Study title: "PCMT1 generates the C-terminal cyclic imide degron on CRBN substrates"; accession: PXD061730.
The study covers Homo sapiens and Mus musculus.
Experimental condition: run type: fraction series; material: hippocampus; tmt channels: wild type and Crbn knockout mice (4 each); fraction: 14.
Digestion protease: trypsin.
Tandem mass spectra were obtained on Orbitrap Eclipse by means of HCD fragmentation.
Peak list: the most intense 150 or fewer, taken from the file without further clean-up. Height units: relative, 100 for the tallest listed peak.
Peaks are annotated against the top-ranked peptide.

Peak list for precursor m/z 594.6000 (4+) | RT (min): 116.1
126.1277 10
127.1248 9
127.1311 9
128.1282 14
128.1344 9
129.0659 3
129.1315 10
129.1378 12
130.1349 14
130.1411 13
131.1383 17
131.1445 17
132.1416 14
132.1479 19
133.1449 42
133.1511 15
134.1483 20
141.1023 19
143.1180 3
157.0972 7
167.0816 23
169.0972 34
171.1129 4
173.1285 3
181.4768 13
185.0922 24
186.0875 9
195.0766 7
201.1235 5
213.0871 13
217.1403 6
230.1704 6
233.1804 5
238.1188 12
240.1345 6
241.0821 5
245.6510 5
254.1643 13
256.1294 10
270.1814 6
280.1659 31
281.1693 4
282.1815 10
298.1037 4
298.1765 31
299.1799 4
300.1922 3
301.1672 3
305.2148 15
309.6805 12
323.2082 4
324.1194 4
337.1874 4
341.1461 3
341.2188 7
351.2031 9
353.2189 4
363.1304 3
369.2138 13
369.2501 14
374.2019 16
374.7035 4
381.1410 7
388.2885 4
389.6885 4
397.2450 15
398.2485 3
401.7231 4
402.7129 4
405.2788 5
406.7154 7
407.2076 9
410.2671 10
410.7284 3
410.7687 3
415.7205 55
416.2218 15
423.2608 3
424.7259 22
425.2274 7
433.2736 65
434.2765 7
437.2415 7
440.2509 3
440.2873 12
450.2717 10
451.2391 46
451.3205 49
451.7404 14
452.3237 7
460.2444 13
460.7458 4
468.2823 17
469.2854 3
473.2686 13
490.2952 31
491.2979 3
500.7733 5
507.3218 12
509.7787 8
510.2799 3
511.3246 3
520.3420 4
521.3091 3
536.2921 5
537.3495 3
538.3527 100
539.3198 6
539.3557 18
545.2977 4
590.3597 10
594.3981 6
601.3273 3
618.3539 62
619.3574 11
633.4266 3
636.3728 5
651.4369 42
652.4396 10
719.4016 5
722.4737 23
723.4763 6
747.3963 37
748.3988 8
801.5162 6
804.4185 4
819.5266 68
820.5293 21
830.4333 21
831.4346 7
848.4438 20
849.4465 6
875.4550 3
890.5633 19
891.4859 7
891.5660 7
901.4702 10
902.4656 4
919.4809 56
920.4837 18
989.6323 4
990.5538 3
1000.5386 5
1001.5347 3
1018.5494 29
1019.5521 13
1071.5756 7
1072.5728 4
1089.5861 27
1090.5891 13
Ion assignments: 451.3205 is y1, 538.3527 is y2, 651.4369 is y3, 722.4737 is y4, 819.5266 is y5, 410.2671 is y5^2, 890.5633 is y6, 989.6323 is y7, 433.2736 is b1, 490.2952 is b2, 618.3539 is b3, 747.3963 is b4, 848.4438 is b5, 919.4809 is b6, 1018.5494 is b7, 1089.5861 is b8, 520.3420 is y2-H2O, 633.4266 is y3-H2O, 801.5162 is y5-H2O, 473.2686 is b2-NH3, 601.3273 is b3-NH3, 830.4333 is b5-H2O, 901.4702 is b6-H2O, 1000.5386 is b7-H2O, 1071.5756 is b8-H2O, 405.2788 is a1, 590.3597 is a3, 719.4016 is a4, 891.4859 is a6, 990.5538 is a7, 141.1023 is internal AP-CO, 143.1180 is internal AV-CO, 157.0972 is internal PS-CO, 167.0816 is internal PS-H2O, 169.0972 is internal AP, 171.1129 is internal AV, 173.1285 is internal SL-CO, 185.0922 is internal PS, 186.0875 is internal GQ, 201.1235 is internal SL, 238.1188 is internal APS-H2O, 240.1345 is internal APA, 256.1294 is internal APS, 280.1659 is internal PSL-H2O, 282.1815 is internal PAL, 298.1765 is internal PSL, 300.1922 is internal SLV, 353.2189 is internal APAL, 369.2138 is internal APSL, 397.2450 is internal PSLV, 468.2823 is internal PSLVA, 305.2148 is intact tag, 126.1277 is tag reporter, 127.1248 is tag reporter, 127.1311 is tag reporter, 128.1282 is tag reporter, 128.1344 is tag reporter, 129.1315 is tag reporter, 129.1378 is tag reporter, 130.1349 is tag reporter, 130.1411 is tag reporter, 131.1383 is tag reporter, 131.1445 is tag reporter, 132.1416 is tag reporter, 132.1479 is tag reporter, 133.1449 is tag reporter, 133.1511 is tag reporter, 134.1483 is tag reporter, 281.1693 is internal PSL-H2O iso1, 299.1799 is internal PSL iso1, 398.2485 is internal PSLV iso1, 410.7687 is y5^2 iso1, 434.2765 is b1 iso1, 452.3237 is y1 iso1, 469.2854 is internal PSLVA iso1, 491.2979 is b2 iso1, 539.3557 is y2 iso1, 619.3574 is b3 iso1, 652.4396 is y3 iso1, 723.4763 is y4 iso1, 748.3988 is b4 iso1, 820.5293 is y5 iso1, 831.4346 is b5-H2O iso1, 849.4465 is b5 iso1, 891.5660 is y6 iso1, 902.4656 is b6-H2O iso1, 920.4837 is b6 iso1, 1001.5347 is b7-H2O iso1, 1019.5521 is b7 iso1, 1072.5728 is b8-H2O iso1, 1090.5891 is b8 iso1
Potential peptides:
* (+304.21)-QGQETAVAPSLVAPALSK(+304.21)	0.99
Monoisotopic mass: 2374.3717 Da | Share of listed intensity explained: 75% | Backbone bonds with an ion: 15 of 17 | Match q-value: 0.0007 | Source protein: Microtubule-associated protein RP/EB family member 1 (Mapre1, Q61166) | Residues: 131-148 | Organism: Mus musculus | Residues the ladder does not order: P9-L11